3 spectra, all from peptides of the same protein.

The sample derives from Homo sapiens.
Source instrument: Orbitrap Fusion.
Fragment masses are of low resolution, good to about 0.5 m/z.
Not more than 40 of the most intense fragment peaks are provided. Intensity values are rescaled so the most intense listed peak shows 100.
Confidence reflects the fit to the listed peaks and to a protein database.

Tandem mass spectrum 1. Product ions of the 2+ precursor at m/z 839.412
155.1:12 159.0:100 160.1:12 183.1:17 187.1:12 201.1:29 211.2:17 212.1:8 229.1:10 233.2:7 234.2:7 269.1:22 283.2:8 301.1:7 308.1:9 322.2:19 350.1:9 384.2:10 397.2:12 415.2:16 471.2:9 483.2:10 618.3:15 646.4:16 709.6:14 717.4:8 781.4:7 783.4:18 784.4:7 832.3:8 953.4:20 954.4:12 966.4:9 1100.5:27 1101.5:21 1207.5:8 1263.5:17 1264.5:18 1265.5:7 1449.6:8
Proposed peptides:
1. EVWYFGLHYVDNK(+8) - 99%
Explained peaks:
155.1 12 y1
159.0 100 imm W
160.1 12 ?
183.1 17 ?
187.1 12 ?
201.1 29 a2
211.2 17 b2-H2O
212.1 8 ?
229.1 10 b2
233.2 7 ?
234.2 7 ?
269.1 22 y2
283.2 8 ?
301.1 7 ?
308.1 9 ?
322.2 19 ?
350.1 9 ?
384.2 10 y3
397.2 12 b3-H2O
415.2 16 b3
471.2 9 ?
483.2 10 y4
618.3 15 ?
646.4 16 y5
709.6 14 ?
717.4 8 ?
781.4 7 ?
783.4 18 y6
784.4 7 y6 iso1
832.3 8 ?
953.4 20 y8
954.4 12 y8 iso1
966.4 9 ?
1100.5 27 y9
1101.5 21 y9 iso1
1207.5 8 ?
1263.5 17 y10
1264.5 18 ?
1265.5 7 ?
1449.6 8 y11

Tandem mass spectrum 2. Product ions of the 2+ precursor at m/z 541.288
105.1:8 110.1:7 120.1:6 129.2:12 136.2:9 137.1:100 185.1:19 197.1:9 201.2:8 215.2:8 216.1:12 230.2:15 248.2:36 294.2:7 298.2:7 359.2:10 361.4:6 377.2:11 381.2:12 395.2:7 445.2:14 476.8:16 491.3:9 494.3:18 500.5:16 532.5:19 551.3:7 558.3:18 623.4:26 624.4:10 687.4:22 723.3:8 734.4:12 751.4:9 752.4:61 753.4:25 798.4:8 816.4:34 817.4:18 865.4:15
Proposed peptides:
1. EK(+8)EELM(ox)LR(+10) - 99%
Explained peaks:
105.1 8 ?
110.1 7 ?
120.1 6 ?
129.2 12 ?
136.2 9 ?
137.1 100 ?
185.1 19 y1
197.1 9 ?
201.2 8 ?
215.2 8 ?
216.1 12 ?
230.2 15 ?
248.2 36 b2-H2O
294.2 7 ?
298.2 7 y2
359.2 10 ?
361.4 6 ?
377.2 11 b3-H2O
381.2 12 ?
395.2 7 b3
445.2 14 y3
476.8 16 y7^2+
491.3 9 ?
494.3 18 ?
500.5 16 ?
532.5 19 prec-H2O^2+
551.3 7 ?
558.3 18 y4
623.4 26 ?
624.4 10 ?
687.4 22 y5
723.3 8 ?
734.4 12 ?
751.4 9 ?
752.4 61 ?
753.4 25 ?
798.4 8 y6-H2O
816.4 34 y6
817.4 18 y6 iso1
865.4 15 ?

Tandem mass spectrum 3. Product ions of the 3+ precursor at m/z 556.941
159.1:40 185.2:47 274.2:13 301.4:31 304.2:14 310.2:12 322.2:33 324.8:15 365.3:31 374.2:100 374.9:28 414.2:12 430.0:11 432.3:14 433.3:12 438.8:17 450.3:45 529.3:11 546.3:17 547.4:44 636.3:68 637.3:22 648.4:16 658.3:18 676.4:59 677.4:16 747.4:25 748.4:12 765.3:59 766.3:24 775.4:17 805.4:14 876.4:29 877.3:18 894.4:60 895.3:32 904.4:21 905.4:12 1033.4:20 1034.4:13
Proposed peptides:
1. R(+10)K(+8)EDEVEEWQHR(+10) - 99%
Explained peaks:
159.1 40 imm W
185.2 47 y1
274.2 13 b4^2+
301.4 31 ?
304.2 14 y2-H2O
310.2 12 ?
322.2 33 y2
324.8 15 ?
365.3 31 ?
374.2 100 ?
374.9 28 y8^3+
414.2 12 b3-H2O
430.0 11 ?
432.3 14 b3
433.3 12 ?
438.8 17 y6-H2O^2+
450.3 45 y3
529.3 11 b4-H2O
546.3 17 ?
547.4 44 b4
636.3 68 y4
637.3 22 y4 iso1
648.4 16 a5
658.3 18 b5-H2O
676.4 59 b5
677.4 16 b5 iso1
747.4 25 y5-H2O
748.4 12 ?
765.3 59 y5
766.3 24 y5 iso1
775.4 17 b6
805.4 14 ?
876.4 29 ?
877.3 18 ?
894.4 60 y6
895.3 32 y6 iso1
904.4 21 b7
905.4 12 b7 iso1
1033.4 20 b8
1034.4 13 b8 iso1

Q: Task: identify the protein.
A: Ezrin (EZR, P15311).

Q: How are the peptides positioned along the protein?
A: EVWYFGLHYVDNK (41-53), EKEELMLR (343-350), RKEDEVEEWQHR (437-448).

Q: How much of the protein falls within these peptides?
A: The peptides include 33 of the 586 residues of the protein (6%).